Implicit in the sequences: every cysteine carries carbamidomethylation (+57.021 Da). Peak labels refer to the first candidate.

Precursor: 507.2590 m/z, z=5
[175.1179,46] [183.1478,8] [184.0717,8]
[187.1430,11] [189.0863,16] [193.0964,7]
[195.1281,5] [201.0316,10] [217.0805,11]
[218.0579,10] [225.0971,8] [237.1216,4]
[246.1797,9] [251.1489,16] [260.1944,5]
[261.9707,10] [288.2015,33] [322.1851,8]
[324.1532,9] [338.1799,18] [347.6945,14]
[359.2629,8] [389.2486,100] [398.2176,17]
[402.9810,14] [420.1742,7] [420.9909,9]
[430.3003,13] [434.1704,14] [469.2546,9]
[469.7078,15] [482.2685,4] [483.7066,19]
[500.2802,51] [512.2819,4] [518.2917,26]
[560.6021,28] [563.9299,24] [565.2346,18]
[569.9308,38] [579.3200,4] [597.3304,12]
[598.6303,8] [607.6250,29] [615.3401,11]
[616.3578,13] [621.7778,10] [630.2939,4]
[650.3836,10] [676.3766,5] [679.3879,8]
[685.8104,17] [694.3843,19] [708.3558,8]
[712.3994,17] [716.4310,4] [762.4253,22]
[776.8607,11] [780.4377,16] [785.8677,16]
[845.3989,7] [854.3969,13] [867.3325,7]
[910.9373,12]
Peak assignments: y1 = 175.1179, y2 = 288.2015, y3 = 389.2486, y3²⁺ = 195.1281, y4 = 518.2917, y5 = 615.3401, y6 = 712.3994, b2 = 218.0579, b8 = 867.3325, b8²⁺ = 434.1704, b9²⁺ = 483.7066, b10²⁺ = 565.2346, b11²⁺ = 621.7778, b12²⁺ = 685.8104, b14²⁺ = 785.8677, b15²⁺ = 854.3969, b15³⁺ = 569.9308, b16²⁺ = 910.9373, b16³⁺ = 607.6250, y4-H2O = 500.2802, y5-H2O = 597.3304, y6-H2O = 694.3843, y6-H2O²⁺ = 347.6945, b14-H2O²⁺ = 776.8607, b15-H2O²⁺ = 845.3989, int SH = 225.0971, int HL = 251.1489, int PPE = 324.1532, int LSH = 338.1799
Ranking:
1) GCGPDKDHVYLQLSHLPPETLR 0.99
Formula: C111H174N32O34S
Calculated mass: 2531.2591 Da
Precursor mass error: -0.2 ppm
Share of listed intensity explained: 63%
Cleavages seen: 14 of 21
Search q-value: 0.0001
Protein match: Succinate dehydrogenase [ubiquinone] flavoprotein subunit, mitochondrial (TRIADDRAFT_38520, B3SD21)
Residues: 279-300
Measured neutral mass: 2531.259 Da
Order not fixed by the main ion series: G1-C2, G3-H8, L13-S14

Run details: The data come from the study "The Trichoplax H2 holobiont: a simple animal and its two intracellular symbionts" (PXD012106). The biological material was derived from Trichoplax sp. H2. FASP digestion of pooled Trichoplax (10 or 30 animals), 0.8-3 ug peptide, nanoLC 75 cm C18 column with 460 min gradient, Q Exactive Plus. The sample: material: whole animals. Digestion protease: trypsin. Fragmentation was done with HCD.